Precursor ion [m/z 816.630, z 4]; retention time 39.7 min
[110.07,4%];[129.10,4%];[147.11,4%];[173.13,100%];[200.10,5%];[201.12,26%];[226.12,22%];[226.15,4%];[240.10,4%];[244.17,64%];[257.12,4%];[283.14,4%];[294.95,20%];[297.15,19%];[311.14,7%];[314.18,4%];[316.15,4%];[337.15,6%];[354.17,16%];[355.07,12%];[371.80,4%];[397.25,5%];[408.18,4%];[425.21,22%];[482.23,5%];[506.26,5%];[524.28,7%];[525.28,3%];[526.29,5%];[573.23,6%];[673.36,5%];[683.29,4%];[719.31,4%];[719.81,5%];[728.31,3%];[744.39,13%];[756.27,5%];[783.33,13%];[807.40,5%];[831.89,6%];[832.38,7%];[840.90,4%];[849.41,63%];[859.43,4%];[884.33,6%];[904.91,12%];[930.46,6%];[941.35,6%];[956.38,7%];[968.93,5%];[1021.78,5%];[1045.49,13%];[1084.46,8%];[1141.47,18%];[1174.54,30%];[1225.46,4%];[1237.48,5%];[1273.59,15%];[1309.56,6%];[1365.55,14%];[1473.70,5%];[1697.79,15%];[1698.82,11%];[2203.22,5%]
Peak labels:
147.11 → y1 +K
397.25 → y3 +HI
526.29 → y4 +E
673.36 → y5 +F
744.39 → y6 +A
859.43 → y7 +D
930.46 → y8 +A
1045.49 → y9 +D
1174.54 → y10 +E
1273.59 → y11 +V
425.21 → y11^3
1697.79 → y15
849.41 → y15^2
201.12 → b2 +TV
316.15 → b3 +D
956.38 → b9
1084.46 → b10 +Q
1141.47 → b11 +G
1309.56 → b13 +PA
719.31 → b14^2 +Q
783.33 → b15^2 +Q
831.89 → b16^2 +P
129.10 → y1-H2O
840.90 → y15-NH3^2
904.91 → y16-NH3^2
173.13 → a2
200.10 → int(AQ)
226.12 → int(QP)
257.12 → int(QQ)
283.14 → int(QGP)
297.15 → int(PAQ)
354.17 → int(QQP)
482.23 → int(QQPQ)
524.28 → int(PQAQV)
110.07 → imm H
719.81 → b14^2 13C
Sequence: TVDTDSHAEQGPAQQPQAQVEDADAFEHIK with an M+1 precursor
Estimated confidence: high, 90%
Alternative assignments: none close
Modifications: none
Molecular formula: C137H208N40O53
Calculated mass: 3261.4810 Da
Intensity explained: 68%
Bonds covered: 19 of 29
Protein: Midasin (MDN1, Q9NU22)
Observed mass: 3262.491 Da (M+1 peak)

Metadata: The origin of the sample is Homo sapiens. For digestion, trypsin was used. Fragmentation was done with HCD.